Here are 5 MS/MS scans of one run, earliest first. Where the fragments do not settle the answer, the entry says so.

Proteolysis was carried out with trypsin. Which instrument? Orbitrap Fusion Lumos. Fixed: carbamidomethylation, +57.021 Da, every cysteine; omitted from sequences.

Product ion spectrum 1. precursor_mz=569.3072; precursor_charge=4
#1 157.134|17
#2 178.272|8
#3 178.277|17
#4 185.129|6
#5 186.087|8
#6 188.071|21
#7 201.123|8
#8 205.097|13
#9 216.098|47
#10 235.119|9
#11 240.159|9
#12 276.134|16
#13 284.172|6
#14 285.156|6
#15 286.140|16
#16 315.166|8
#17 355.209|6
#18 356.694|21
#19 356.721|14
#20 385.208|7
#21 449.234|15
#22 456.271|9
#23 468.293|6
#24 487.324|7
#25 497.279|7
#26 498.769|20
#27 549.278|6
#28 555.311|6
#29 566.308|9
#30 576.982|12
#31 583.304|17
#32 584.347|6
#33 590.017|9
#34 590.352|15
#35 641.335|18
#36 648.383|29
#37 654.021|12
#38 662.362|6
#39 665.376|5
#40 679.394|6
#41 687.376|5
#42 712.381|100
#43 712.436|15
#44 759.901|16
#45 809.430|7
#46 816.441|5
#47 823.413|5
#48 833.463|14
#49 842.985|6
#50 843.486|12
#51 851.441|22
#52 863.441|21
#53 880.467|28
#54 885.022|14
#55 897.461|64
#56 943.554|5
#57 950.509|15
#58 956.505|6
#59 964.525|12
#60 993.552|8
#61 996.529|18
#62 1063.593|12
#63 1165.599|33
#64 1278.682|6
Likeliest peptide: TNVPHIYAIGDIVGQPMLAHK
Match confidence: 0.85
Other candidates: nothing close
Formula: C103H164N28O28S
Precursor mass error: +0.3 ppm
Matched intensity: 10%
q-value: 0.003
Stretches of unproven order: T1-N2, P4-H5, Y7-M17, H20-K21
Ions assigned:
284.172: y2
355.209: y3
468.293: y4
654.021: y18^3
216.098: b2
315.166: b3
549.278: b5
662.362: b6

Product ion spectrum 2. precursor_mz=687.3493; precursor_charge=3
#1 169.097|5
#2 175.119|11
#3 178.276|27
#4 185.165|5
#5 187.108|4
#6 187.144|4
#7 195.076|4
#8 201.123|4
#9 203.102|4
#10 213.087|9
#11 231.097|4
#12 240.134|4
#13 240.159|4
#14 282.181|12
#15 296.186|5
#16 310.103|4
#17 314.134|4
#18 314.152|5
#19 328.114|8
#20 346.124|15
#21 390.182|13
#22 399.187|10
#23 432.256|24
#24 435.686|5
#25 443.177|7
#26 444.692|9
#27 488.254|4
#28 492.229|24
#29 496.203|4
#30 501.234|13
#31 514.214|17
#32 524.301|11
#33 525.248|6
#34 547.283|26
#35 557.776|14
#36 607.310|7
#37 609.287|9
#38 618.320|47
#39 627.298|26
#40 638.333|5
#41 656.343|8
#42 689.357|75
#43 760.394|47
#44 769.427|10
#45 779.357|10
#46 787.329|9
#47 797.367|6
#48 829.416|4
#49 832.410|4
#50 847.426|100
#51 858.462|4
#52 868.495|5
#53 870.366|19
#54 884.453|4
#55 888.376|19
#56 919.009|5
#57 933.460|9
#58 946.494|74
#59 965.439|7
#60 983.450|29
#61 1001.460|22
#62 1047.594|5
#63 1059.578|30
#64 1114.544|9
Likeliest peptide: (+42.01)-TSDPALCTLIVSAAADSAVR
Match confidence: 0.65
Other candidates: nothing close
Ions assigned:
175.119: y1
432.256: y4
547.283: y5
618.320: y6
689.357: y7
760.394: y8
847.426: y9
946.494: y10
1059.578: y11
231.097: b2
346.124: b3
443.177: b4
514.214: b5
627.298: b6
787.329: b7
888.376: b8
1001.460: b9
1114.544: b10
829.416: y9-H2O
213.087: b2-H2O
328.114: b3-H2O
496.203: b5-H2O
609.287: b6-H2O
870.366: b8-H2O
983.450: b9-H2O
203.102: a2
169.097: int(PA)
187.108: int(VS)
282.181: int(PAL)
488.254: int(LCTL)
656.343: int(PALCTL)

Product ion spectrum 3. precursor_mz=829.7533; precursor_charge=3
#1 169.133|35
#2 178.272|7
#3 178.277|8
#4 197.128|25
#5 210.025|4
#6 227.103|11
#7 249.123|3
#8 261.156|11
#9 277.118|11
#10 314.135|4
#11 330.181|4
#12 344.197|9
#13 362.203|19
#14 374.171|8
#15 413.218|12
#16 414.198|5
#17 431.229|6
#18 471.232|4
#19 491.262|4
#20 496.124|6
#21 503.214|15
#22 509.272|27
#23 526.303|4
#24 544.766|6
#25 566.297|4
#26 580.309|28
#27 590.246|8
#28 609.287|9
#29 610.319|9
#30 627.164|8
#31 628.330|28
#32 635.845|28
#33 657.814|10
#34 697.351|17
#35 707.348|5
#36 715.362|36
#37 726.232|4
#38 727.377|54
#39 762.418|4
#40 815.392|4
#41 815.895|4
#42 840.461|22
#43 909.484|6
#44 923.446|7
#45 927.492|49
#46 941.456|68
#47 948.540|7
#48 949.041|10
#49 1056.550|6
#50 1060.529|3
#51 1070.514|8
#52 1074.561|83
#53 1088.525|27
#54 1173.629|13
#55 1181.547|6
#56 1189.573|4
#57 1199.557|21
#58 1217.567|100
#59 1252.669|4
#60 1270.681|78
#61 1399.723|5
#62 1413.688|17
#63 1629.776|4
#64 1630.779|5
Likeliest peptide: (+42.01)-KQDTISPEFEPVFSLFAFTNK
Match confidence: 0.80
Other candidates: nothing close
Ions assigned:
261.156: y2
362.203: y3
509.272: y4
580.309: y5
727.377: y6
840.461: y7
927.492: y8
1074.561: y9
1173.629: y10
1270.681: y11
635.845: y11^2
1399.723: y12
414.198: b3
628.330: b5
715.362: b6
941.456: b8
471.232: b8^2
1088.525: b9
544.766: b9^2
1217.567: b10
609.287: b10^2
657.814: b11^2
1413.688: b12
707.348: b12^2
344.197: y3-H2O
491.262: y4-H2O
909.484: y8-H2O
1056.550: y9-H2O
1252.669: y11-H2O
249.123: b4-H2O^2
610.319: b5-H2O
697.351: b6-H2O
923.446: b8-H2O
1070.514: b9-H2O
1199.557: b10-H2O
1629.776: b14-H2O
815.392: b14-H2O^2
1060.529: a9
1189.573: a10
169.133: int(PV-CO)
197.128: int(PV)
227.103: int(PE)
277.118: int(EF)
314.135: int(SPE)
374.171: int(PEF)
431.229: int(PVFS)
503.214: int(PEFE)
815.895: b14-H2O^2 iso1
1630.779: b14-H2O iso1

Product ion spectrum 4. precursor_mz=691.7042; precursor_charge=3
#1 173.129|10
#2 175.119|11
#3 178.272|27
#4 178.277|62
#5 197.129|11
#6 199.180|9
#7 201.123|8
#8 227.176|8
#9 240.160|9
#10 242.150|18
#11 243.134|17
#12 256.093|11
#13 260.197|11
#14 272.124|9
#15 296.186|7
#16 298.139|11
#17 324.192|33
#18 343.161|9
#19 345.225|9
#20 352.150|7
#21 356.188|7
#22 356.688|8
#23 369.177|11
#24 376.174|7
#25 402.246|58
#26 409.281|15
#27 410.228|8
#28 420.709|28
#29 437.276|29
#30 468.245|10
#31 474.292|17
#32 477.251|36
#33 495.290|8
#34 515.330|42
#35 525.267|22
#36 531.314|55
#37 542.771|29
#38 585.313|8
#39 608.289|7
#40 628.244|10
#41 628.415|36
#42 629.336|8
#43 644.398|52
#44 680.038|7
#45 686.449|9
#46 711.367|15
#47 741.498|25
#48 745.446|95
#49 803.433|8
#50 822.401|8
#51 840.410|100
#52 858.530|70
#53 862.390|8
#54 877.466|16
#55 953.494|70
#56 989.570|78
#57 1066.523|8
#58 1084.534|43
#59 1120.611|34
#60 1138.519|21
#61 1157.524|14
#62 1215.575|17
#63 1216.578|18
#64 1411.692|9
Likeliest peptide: (+42.01)-KGDLSPAELMMLTIGDVIK
Match confidence: 0.45
Other candidates: nothing close
Ions assigned:
260.197: y2
474.292: y4
531.314: y5
644.398: y6
745.446: y7
858.530: y8
989.570: y9
495.290: y9^2
1120.611: y10
343.161: b3
711.367: b7
356.188: b7^2
840.410: b8
420.709: b8^2
953.494: b9
477.251: b9^2
1084.534: b10
542.771: b10^2
1215.575: b11
608.289: b11^2
525.267: b5-H2O
822.401: b8-H2O
468.245: b9-H2O^2
1066.523: b10-H2O
1411.692: b13-H2O
173.129: int(LS-CO)
201.123: int(LS)
243.134: int(EL)
272.124: int(GDV)
298.139: int(PAE)
376.174: int(LMM)
1216.578: b11 iso1

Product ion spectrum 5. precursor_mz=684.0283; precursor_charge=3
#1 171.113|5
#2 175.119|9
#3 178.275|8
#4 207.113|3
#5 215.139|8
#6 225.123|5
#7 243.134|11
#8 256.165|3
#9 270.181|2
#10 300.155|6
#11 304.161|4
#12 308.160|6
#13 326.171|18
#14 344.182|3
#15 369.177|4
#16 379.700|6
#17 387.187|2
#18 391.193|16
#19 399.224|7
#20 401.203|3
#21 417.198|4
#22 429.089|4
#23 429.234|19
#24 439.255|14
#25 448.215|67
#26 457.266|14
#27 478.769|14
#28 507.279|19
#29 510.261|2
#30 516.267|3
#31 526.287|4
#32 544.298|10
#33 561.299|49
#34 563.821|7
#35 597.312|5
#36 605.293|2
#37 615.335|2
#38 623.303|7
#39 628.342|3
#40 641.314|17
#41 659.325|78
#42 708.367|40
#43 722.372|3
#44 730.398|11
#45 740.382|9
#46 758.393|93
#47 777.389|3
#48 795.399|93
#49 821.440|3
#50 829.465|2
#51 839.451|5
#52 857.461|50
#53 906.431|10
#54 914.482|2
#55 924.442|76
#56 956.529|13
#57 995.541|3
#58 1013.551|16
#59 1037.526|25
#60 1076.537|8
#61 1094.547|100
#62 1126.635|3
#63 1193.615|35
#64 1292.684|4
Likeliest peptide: (+42.01)-VTTLSDVVVGLESFIGSER
Match confidence: 0.55
Other candidates: nothing close
Ions assigned:
175.119: y1
304.161: y2
391.193: y3
448.215: y4
561.299: y5
708.367: y6
795.399: y7
924.442: y8
1037.526: y9
1094.547: y10
1193.615: y11
597.312: y11^2
1292.684: y12
243.134: b2
344.182: b3
457.266: b4
544.298: b5
659.325: b6
758.393: b7
857.461: b8
956.529: b9
1013.551: b10
1126.635: b11
777.389: y7-H2O
906.431: y8-H2O
510.261: y9-H2O^2
1076.537: y10-H2O
225.123: b2-H2O
326.171: b3-H2O
439.255: b4-H2O
526.287: b5-H2O
641.314: b6-H2O
740.382: b7-H2O
839.451: b8-H2O
995.541: b10-H2O
215.139: a2
730.398: a7
829.465: a8
171.113: int(GL)
256.165: int(VVG)
270.181: int(VGL)
300.155: int(GLE)
387.187: int(GLES)
399.224: int(VGLE)
401.203: int(SDVV)
417.198: int(TLSD)